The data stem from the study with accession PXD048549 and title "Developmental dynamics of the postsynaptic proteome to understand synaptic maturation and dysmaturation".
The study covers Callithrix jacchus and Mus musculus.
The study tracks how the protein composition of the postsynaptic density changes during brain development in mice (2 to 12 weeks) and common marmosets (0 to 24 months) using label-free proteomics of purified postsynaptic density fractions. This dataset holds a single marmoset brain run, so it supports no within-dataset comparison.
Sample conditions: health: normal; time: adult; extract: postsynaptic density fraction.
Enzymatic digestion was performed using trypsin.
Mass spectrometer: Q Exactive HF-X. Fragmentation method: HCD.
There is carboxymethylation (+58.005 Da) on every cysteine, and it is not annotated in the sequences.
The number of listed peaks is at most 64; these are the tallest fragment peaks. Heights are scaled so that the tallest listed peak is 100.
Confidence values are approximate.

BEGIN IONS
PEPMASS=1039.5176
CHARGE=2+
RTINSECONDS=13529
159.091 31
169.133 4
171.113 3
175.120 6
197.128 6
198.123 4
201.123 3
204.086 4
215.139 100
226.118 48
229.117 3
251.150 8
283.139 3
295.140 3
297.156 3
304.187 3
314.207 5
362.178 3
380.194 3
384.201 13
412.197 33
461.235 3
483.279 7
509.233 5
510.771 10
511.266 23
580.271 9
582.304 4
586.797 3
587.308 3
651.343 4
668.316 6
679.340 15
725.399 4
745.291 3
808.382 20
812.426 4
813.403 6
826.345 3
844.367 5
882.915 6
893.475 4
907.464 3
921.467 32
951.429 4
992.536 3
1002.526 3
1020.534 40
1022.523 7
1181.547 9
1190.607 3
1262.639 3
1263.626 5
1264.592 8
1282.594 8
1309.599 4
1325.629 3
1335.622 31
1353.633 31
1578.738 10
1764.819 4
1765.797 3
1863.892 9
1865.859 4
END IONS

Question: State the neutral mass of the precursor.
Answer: The calculation (m/z − 1.00728) × 2 returns 2077.021 Da.

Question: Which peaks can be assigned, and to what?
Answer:
215.139,y2
314.207,y3
725.399,y6
251.150,b2
380.194,b3
509.233,b4
580.271,b5
679.340,b6
808.382,b7
921.467,b8
1020.534,b9
510.771,b9^2
1181.547,b10
1282.594,b11
1353.633,b12
1578.738,b14
1764.819,b15
882.915,b15^2
1863.892,b16
197.128,y2-H2O
362.178,b3-H2O
1002.526,b9-H2O
1264.592,b11-H2O
1335.622,b12-H2O
668.316,b12-H2O^2
651.343,a6
893.475,a8
992.536,a9
171.113,int AV
198.123,int PQ-CO
201.123,int VE-CO
226.118,int PQ
229.117,int VE
297.156,int APQ
412.197,int PQW
511.266,int PQWV
159.091,imm W

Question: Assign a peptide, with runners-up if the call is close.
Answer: HLEEAVELVCTAPQWVPV, very strong

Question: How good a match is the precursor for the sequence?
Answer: Calculated m/z: 1039.5168; error: +0.8 ppm.

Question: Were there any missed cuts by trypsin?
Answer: No missed sites.